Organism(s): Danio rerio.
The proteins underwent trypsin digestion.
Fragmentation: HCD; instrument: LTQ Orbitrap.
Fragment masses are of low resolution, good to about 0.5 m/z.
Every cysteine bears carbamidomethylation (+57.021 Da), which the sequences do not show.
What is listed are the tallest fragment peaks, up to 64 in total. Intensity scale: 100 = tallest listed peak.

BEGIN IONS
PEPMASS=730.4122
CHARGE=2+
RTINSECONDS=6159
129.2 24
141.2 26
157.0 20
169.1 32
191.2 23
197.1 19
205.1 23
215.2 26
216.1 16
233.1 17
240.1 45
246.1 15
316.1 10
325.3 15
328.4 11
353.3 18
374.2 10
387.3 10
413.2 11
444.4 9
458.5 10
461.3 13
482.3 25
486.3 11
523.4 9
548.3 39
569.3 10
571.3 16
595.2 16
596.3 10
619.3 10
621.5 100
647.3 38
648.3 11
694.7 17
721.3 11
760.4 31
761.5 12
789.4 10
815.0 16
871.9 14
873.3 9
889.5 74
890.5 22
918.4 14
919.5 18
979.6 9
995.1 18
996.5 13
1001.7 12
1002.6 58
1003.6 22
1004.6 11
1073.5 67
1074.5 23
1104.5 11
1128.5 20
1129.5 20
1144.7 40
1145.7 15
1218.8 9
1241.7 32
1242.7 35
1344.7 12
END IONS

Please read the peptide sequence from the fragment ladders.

The precursor m/z of 730.4122 at charge 2+ translates to a neutral mass of 1458.810 Da.

y ladder, starting at 19.018 for water plus a proton, read from the C-terminus:
y2 246.1: +227.1 = a gap consistent with A + R, or K/Q + V, or L/I + N
y? 374.2: +128.1 = a gap consistent with K/Q, or A + G
y? 461.3: +87.1 = S
y? 548.3: +87.0 = S
y? 647.3: +99.0 = V
y? 760.4: +113.1 = L/I
y? 889.5: +129.1 = E
y? 1002.6: +113.1 = L/I
y? 1073.5: +70.9 = A
y? 1144.7: +71.2 = A
y? 1241.7: +97.0 = P
Gap between the last y ion and the whole peptide (MH+): 218.1 = a gap consistent with A + F, or A + M(+15.99), or M + S

b ladder (N-terminus first), start = proton (1.007):
b? 316.1: +315.1 = a gap consistent with E + W
b? 387.3: +71.2 = A
b? 571.3: +184.0 = a gap consistent with A + L/I, or P + S

From these steps alone: <gap 218.1>PAALELVSS<gap 128.1><gap 227.1>. Any L could be I.

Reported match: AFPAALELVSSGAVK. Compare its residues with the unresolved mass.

- AF: calculated 218.106, observed 218.1
- GA: calculated 128.059, observed 128.1
- VK: calculated 227.163, observed 227.1
Whole peptide: calculated 1458.808 Da, measured 1458.810.

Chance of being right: 0.99
Annotated peaks: 246.1 [y2] | 374.2 [y4] | 461.3 [y5] | 548.3 [y6] | 647.3 [y7] | 760.4 [y8] | 889.5 [y9] | 1002.6 [y10] | 1073.5 [y11] | 1144.7 [y12] | 1241.7 [y13] | 621.5 [y13 2+] | 316.1 [b3] | 387.3 [b4] | 571.3 [b6] | 129.2 [y1-H2O] | 191.2 [a2] | 721.3 [prec-H2O 2+] | 648.3 [y7 iso1] | 761.5 [y8 iso1] | 890.5 [y9 iso1] | 1003.6 [y10 iso1] | 1074.5 [y11 iso1] | 1145.7 [y12 iso1]